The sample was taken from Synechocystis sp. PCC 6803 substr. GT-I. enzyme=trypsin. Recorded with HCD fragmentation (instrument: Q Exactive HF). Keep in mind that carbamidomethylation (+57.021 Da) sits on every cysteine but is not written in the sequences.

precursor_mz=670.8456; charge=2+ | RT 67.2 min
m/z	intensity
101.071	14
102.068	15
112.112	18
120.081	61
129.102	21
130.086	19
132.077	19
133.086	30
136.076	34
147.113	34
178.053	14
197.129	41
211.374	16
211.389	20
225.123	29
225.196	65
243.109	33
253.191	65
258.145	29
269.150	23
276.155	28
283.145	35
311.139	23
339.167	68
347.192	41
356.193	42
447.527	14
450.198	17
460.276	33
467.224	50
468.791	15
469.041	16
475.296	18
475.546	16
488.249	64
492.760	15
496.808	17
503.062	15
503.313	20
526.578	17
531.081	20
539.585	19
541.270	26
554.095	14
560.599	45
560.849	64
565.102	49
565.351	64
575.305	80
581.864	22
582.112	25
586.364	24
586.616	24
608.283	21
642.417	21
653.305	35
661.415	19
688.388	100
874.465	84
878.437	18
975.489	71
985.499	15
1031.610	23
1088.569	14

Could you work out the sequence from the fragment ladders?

At charge 2+, a precursor m/z of 670.8456 gives a neutral mass of 1339.677 Da.

y series, read from the C-terminus, starting from water plus a proton (19.018):
y1 147.113: +128.095 = K
y2 276.155: +129.042 = E
y3 347.192: +71.037 = A
y4 460.276: +113.084 = L/I
y5 575.305: +115.029 = D
y6 688.388: +113.083 = L/I
y7 874.465: +186.077 = W
Last y ion to MH+: 466.22 = a gap, not read here

The b ladder begins at 1.007 (a proton) and is read from the N-terminus:
b? 225.123: +224.116 = a gap, not read here
b? 339.167: +114.044 = N
b? 467.224: +128.057 = Q
b? 653.305: +186.081 = W

That gives {224.116}NQWLDLAEK; these steps do not settle the rest. I and L are not distinguished.

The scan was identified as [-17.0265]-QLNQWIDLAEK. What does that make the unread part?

224.116: [-17.0265]-QL, 224.116 by calculation
Total: 1339.677 Da calculated, 1339.677 Da from the precursor.

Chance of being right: 99%
Peak labels: imm. Q at 101.07 | y1-H2O at 129.10 | y1-NH3 at 130.09 | y1 at 147.11 | a2 at 197.13 | b2 at 225.12 | y2-H2O at 258.15 | y2 at 276.16 | b3 at 339.17 | y3 at 347.19 | int(LNQ) at 356.19 | b4-NH3 at 450.20 | y4 at 460.28 | b4 at 467.22 | y8-H2O++ at 492.76 | y5 at 575.31 | b5 at 653.31 | y6 at 688.39 | y7 at 874.47 | y8-NH3 at 985.50